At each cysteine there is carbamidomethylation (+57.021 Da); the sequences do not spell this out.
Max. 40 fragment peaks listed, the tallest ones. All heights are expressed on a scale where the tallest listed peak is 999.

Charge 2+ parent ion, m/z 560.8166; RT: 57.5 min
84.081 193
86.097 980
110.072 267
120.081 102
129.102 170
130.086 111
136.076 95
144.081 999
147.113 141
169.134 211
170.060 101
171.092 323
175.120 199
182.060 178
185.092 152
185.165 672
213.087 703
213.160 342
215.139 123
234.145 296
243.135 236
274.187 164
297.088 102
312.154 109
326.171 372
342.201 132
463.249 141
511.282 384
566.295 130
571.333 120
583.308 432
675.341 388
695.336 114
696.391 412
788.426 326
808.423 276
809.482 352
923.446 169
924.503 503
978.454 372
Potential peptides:
1) VPDIISYVSK (99%)
PTMs: none
Formula: C52H85N11O16
Theoretical neutral mass: 1119.6176 Da
Intensity explained: 45%
Cleavages seen: 8 of 9
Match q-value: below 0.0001
Identified fragments: 86.10 (imm(L/I)), 924.50 (y8), 583.31 (y5), 696.39 (y6), 511.28 (y9^2+), 326.17 (int PDI), 809.48 (y7), 788.43 (b7), 234.15 (y2), 169.13 (a2), 84.08 (imm(K-NH3)), 129.10 (y1-H2O), 147.11 (y1), 342.20 (int DII), 130.09 (y1-NH3), 312.15 (b3), 136.08 (imm(Y))

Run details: The sample analysed here came from Drosophila melanogaster. The sample: material: flight muscle. The proteins underwent trypsin digestion. Spectra from Q Exactive HF, fragmentation method HCD.